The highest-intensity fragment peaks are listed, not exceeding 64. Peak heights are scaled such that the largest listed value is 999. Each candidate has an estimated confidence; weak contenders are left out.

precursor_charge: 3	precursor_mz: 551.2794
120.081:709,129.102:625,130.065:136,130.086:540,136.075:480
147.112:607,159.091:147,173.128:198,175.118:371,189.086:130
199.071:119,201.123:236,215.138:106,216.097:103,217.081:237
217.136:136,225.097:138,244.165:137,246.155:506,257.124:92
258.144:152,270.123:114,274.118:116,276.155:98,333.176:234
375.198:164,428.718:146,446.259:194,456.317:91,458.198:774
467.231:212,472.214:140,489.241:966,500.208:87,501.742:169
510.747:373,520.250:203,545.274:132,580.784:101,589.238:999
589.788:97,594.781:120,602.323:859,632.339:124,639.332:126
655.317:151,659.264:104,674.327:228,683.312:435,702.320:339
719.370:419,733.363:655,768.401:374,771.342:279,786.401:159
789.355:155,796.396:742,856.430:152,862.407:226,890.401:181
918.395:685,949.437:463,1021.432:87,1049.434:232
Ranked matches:
- ERSFYLHSWLGEK (99%)
Theoretical neutral mass: 1650.8154 Da; Intensity explained: 41%; Observed mass: 1650.816 Da; Order taken from the database: E1-F4
Ion assignments:
120.081 Imm-F
129.102 y1-H2O
130.086 y1-NH3
136.075 Imm-Y
147.112 y1
159.091 Imm-W
258.144 y2-H2O
276.155 y2
333.176 y3
428.718 y7^2
446.259 y4
467.231 b7^2
501.742 b8-H2O^2
510.747 b8^2
520.250 b4
545.274 parent-H2O^3
594.781 b9-H2O^2
632.339 y5
655.317 a5
683.312 b5
719.370 y6
768.401 a6
796.396 b6
856.430 y7
Further peaks fit a co-eluting peptide: ARDDMISEMLNEAR (3+), giving y1 175.118, y2 246.155, y3 375.198, b4 458.198, y4 489.241, b5 589.238, y5 602.323, b6 702.320, y6 733.363, b7 789.355, y7 862.407, b8 918.395, y8 949.437, b9 1049.434

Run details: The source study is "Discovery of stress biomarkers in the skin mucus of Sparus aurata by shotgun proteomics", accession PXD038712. Species sampled: Sparus aurata. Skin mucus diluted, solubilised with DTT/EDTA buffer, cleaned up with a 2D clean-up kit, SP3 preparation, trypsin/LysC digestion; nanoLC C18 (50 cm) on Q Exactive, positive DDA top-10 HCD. Sample conditions: material: skin mucus; treatment: hypoxia. Peptides were generated by digestion with trypsin. Instrument for these spectra: Q Exactive.